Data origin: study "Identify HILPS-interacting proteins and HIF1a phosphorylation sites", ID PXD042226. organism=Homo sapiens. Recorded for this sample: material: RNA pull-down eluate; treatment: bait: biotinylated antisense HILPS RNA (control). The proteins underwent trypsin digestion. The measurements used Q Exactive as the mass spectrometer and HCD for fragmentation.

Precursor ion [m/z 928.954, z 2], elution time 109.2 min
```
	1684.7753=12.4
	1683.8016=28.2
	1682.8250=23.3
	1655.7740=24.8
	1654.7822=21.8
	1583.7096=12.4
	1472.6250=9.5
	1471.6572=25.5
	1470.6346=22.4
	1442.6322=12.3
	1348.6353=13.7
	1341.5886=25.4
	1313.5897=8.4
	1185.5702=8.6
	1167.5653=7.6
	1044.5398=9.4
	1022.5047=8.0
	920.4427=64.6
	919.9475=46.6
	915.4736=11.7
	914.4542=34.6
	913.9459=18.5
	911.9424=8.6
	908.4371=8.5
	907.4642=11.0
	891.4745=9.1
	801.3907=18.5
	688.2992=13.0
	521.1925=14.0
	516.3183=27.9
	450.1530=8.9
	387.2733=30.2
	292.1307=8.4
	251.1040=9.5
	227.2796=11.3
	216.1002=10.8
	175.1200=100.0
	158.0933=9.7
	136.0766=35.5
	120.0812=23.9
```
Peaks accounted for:
175.1200: y1 +R
387.2733: y3 +LV
516.3183: y4 +E
251.1040: b2 +YS
1341.5886: b11
1470.6346: b12 +E
1583.7096: b13 +L
158.0933: y1-NH3
1022.5047: y9-NH3
1185.5702: y10-NH3
1348.6353: y11-NH3
1313.5897: a11
1442.6322: a12
919.9475: p-H2O++
920.4427: p-NH3++
292.1307: internal QY
136.0766: immonium Y
Candidate peptides:
- YSLQYYMGLAEELVR + a sodium ion in place of a proton (+21.982 Da) (site open) 0.25
- anything else 0.75